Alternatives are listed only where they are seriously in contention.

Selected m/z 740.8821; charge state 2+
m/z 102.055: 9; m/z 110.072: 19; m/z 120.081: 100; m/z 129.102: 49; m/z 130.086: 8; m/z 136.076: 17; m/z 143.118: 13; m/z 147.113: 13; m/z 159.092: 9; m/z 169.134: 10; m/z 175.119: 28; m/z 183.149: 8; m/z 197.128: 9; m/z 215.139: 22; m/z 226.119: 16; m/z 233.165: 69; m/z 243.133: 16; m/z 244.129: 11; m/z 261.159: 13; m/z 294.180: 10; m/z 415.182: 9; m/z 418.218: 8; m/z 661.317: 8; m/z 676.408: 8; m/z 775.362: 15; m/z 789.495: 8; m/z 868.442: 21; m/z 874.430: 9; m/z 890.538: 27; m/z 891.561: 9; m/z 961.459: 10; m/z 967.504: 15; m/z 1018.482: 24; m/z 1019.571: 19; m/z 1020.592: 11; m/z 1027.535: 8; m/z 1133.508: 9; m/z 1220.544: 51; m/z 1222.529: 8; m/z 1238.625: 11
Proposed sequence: LEGDVVSGTESLFK
Probability: 90%
Modifications: none; Elemental formula: C65H105N15O24; Monoisotopic mass: 1479.7457 Da; Matched intensity: 42%; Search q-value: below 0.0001; From protein: Zinc finger protein 142 (ZNF142, P52746); Position in protein: 148-161; Taxon: Homo sapiens; Observed mass: 1479.750 Da
Fragment annotation:
m/z 102.055: 9 (imm(E)); m/z 110.072: 19 (unknown); m/z 120.081: 100 (imm(F)); m/z 129.102: 49 (y1-H2O); m/z 130.086: 8 (y1-NH3); m/z 136.076: 17 (unknown); m/z 143.118: 13 (unknown); m/z 147.113: 13 (y1); m/z 159.092: 9 (unknown); m/z 169.134: 10 (unknown); m/z 175.119: 28 (unknown); m/z 183.149: 8 (unknown); m/z 197.128: 9 (unknown); m/z 215.139: 22 (a2); m/z 226.119: 16 (internal-VSG-H2O); m/z 233.165: 69 (unknown); m/z 243.133: 16 (b2); m/z 244.129: 11 (internal-VSG); m/z 261.159: 13 (unknown); m/z 294.180: 10 (y2); m/z 415.182: 9 (b4); m/z 418.218: 8 (unknown); m/z 661.317: 8 (unknown); m/z 676.408: 8 (unknown); m/z 775.362: 15 (unknown); m/z 789.495: 8 (unknown); m/z 868.442: 21 (y8); m/z 874.430: 9 (unknown); m/z 890.538: 27 (unknown); m/z 891.561: 9 (unknown); m/z 961.459: 10 (unknown); m/z 967.504: 15 (y9); m/z 1018.482: 24 (unknown); m/z 1019.571: 19 (unknown); m/z 1020.592: 11 (unknown); m/z 1027.535: 8 (unknown); m/z 1133.508: 9 (unknown); m/z 1220.544: 51 (unknown); m/z 1222.529: 8 (unknown); m/z 1238.625: 11 (y12)

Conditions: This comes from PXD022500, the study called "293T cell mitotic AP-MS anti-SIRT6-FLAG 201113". The sample was prepared from Homo sapiens. Recorded for this sample: strain: HEK293T; material: cells; treatment: paclitaxel (mitotic arrest); time: mitosis; medium: DMEM with 10% fetal bovine serum; extract: anti-FLAG immunoprecipitation, in-gel digest. Protease: trypsin. MS2 spectra: HCD, acquired on Q Exactive HF.